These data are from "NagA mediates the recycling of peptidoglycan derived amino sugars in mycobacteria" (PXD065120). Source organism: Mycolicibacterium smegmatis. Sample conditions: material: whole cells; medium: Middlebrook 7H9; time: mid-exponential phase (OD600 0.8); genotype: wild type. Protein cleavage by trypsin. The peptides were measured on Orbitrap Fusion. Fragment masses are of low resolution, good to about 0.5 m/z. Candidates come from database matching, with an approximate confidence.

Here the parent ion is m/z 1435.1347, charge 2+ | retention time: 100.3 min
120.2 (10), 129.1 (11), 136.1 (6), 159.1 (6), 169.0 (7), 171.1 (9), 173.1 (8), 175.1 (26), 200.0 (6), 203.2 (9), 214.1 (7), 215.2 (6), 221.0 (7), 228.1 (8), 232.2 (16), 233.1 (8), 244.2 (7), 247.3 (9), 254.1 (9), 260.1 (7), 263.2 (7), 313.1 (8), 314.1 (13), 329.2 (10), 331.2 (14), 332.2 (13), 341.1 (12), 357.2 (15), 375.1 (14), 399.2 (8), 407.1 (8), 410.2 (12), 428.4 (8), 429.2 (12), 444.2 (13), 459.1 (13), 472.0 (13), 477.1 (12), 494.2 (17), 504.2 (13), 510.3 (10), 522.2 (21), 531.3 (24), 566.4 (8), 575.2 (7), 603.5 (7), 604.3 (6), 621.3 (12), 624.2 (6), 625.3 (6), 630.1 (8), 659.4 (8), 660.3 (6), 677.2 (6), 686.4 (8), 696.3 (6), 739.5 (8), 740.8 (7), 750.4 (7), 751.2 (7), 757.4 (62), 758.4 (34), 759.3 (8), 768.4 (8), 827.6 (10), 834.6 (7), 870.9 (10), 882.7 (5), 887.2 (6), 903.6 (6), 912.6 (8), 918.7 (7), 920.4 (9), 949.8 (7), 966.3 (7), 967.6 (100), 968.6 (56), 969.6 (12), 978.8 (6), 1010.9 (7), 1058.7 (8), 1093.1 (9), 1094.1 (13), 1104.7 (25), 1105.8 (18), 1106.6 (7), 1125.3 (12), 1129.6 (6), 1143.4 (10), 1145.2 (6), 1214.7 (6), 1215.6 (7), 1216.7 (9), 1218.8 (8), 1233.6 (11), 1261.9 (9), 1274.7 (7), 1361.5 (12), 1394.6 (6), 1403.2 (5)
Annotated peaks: 173.1 is b2, 175.1 is y1, 214.1 is y2-18, 232.2 is y2, 260.1 is b3, 314.1 is y3-17, 331.2 is y3, 357.2 is b4-18, 375.1 is b4, 444.2 is y4, 494.2 is a5, 504.2 is b5-18, 522.2 is b5, 531.3 is y5, 621.3 is b6, 739.5 is y7-18, 750.4 is b7-18, 757.4 is y7, 758.4 is y7+i, 768.4 is b7, 920.4 is y16^2, 967.6 is y9, 968.6 is y9+i, 1104.7 is y10, 1105.8 is y10+i, 1214.7 is y11-18, 1215.6 is y11-17, 1361.5 is b12
Match: DGSDFVFM(ox)DSEDFEQHPLPESLVGR [high]
Modified residues: oxidation on M8
Elemental formula: C125H181N31O45S
Calculated monoisotopic mass: 2868.2549 Da
Matched intensity: 49%
Taxon: Mycolicibacterium smegmatis